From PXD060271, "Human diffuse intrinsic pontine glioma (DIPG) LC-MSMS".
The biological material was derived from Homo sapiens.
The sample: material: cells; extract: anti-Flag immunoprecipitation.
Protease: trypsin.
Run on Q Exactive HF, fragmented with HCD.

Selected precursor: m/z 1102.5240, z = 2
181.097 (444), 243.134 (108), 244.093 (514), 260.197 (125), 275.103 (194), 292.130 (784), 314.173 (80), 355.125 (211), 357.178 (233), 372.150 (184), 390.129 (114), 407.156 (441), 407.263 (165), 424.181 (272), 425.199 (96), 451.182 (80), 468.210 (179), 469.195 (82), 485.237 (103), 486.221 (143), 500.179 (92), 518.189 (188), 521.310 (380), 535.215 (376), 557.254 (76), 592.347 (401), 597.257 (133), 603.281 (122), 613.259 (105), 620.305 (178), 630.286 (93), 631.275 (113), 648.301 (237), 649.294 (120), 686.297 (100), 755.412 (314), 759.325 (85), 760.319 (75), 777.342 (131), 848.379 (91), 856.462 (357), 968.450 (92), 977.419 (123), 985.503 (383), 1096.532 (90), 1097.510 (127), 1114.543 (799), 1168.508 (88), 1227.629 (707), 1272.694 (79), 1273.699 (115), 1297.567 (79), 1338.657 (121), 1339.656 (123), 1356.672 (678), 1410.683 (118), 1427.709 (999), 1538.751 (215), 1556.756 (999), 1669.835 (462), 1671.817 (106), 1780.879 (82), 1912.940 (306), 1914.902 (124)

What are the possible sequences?
1. YQDQLEAEIEETYANFIK, 0.99

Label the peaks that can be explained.
243.134 (int LE); 244.093 (int QD); 260.197 (y2); 275.103 (b2-NH3); 292.130 (b2); 314.173 (int LEA); 357.178 (int DQL); 372.150 (int QDQ); 390.129 (b3-NH3); 407.156 (b3); 407.263 (y3); 485.237 (int QDQL); 486.221 (int DQLE); 518.189 (b4-NH3); 521.310 (y4); 535.215 (b4); 592.347 (y5); 620.305 (a5); 630.286 (b5-H2O); 631.275 (b5-NH3); 648.301 (b5); 755.412 (y6); 759.325 (b6-H2O); 760.319 (b6-NH3); 777.342 (b6); 848.379 (b7); 856.462 (y7); 977.419 (b8); 985.503 (y8); 1096.532 (y9-H2O); 1097.510 (y9-NH3); 1114.543 (y9); 1227.629 (y10); 1338.657 (y11-H2O); 1339.656 (y11-NH3); 1356.672 (y11); 1410.683 (y12-NH3); 1427.709 (y12); 1538.751 (y13-H2O); 1556.756 (y13); 1669.835 (y14); 1780.879 (y15-NH3)

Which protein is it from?
Atlastin-2 (ATL2, Q8NHH9), residues 444 to 461.

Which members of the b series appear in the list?
b2, b3, b4, b5, b6, b7 and b8.

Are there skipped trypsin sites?
None were missed.